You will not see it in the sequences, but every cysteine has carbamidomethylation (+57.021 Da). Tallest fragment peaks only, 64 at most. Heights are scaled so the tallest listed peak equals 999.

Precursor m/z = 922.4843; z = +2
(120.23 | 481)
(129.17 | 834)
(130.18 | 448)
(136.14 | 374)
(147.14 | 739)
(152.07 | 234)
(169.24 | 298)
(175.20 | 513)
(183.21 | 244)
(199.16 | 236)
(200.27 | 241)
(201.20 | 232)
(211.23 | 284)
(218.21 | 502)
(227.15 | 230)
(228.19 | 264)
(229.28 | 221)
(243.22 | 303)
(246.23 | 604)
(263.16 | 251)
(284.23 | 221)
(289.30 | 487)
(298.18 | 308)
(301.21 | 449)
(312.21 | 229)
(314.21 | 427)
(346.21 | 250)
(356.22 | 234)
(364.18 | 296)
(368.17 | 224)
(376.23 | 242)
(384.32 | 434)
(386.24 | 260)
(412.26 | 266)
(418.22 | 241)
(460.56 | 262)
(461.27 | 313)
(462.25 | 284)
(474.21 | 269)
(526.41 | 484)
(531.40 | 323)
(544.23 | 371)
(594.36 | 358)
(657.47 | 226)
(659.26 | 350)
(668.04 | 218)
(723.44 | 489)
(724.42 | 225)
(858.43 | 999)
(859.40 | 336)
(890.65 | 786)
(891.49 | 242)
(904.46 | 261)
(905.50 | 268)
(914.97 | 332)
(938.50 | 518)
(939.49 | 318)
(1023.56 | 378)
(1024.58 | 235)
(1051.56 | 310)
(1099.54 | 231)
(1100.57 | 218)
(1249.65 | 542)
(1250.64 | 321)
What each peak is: 147.14 [y1], 218.21 [y2], 289.30 [y3], 418.22 [y4], 531.40 [y5], 1250.64 [y11], 384.32 [b3], 594.36 [b5], 723.44 [b6], 938.50 [b8], 1051.56 [b9], 526.41 [b9++], 657.47 [b11++], 200.27 [y2-H2O], 129.17 [a1], 243.22 [a2], 356.22 [a3], 724.42 [b6 13C], 939.49 [b8 13C]
Sequence: RNLPIETNIM[Oxidation]DLEAAK (prob. 99%)
PTMs: oxidation on M10 | Chemical formula: C78H134N22O27S | Calculated monoisotopic mass: 1842.9509 Da | Mass error: +1.7 ppm | Bond coverage: 10 of 15 | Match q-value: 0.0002 | Protein: Alanine--tRNA ligase (alaS, Q8X3W8) | Location: 622-637 | Species: Escherichia coli | Measured neutral mass: 1842.954 Da

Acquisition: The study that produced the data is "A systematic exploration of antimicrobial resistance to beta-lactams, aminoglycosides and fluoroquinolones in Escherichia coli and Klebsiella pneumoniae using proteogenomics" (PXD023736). Taxon: Escherichia coli. The sample: material: cell pellet; medium: Mueller-Hinton II broth; time: overnight culture. Proteolytic enzyme: trypsin. Acquisition details: instrument Orbitrap Fusion Lumos, fragmentation HCD. Expect fragment mass errors of up to 0.5 m/z.